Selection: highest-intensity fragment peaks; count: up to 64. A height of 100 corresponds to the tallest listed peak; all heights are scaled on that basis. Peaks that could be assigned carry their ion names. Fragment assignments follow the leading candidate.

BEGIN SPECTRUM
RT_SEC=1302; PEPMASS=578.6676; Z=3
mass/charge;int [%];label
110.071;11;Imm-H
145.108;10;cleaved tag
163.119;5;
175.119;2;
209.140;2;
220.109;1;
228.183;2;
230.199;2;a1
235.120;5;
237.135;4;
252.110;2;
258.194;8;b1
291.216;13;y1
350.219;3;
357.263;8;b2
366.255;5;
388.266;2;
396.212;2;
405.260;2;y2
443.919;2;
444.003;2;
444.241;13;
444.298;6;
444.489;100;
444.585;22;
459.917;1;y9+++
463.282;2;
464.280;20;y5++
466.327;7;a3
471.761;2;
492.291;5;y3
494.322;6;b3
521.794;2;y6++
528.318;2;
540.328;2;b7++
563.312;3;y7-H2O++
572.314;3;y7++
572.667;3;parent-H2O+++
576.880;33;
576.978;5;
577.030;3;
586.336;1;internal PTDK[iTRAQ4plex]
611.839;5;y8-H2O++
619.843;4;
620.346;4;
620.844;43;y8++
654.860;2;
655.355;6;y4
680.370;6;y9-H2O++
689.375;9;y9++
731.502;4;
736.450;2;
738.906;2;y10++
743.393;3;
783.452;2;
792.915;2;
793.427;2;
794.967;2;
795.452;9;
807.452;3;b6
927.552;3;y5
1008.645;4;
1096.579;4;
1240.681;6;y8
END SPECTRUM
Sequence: [iTRAQ4plex]-LVHPTDK[iTRAQ4plex]YSNK[iTRAQ4plex] (prob. 99%)
Monoisotopic mass: 1732.9837 Da
Cleavages seen: 10 of 10
Protein: Cytoplasmic FMR1-interacting protein 1 (CYFIP1, Q7L576)
Protein positions: 416-426
Neutral mass: 1732.981 Da
Stretches of unproven order: none

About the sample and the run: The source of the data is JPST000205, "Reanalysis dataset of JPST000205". The sample was taken from Homo sapiens. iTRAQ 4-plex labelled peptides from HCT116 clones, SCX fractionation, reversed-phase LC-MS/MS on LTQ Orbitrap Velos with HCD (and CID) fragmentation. The sample: strain: HCT116; material: cells; health: colorectal cancer; itraq mix: metastatic clone (116, 117) vs non-metastatic parent clone (114, 115). Proteins were cut into peptides with trypsin. The data come from LTQ Orbitrap Velos.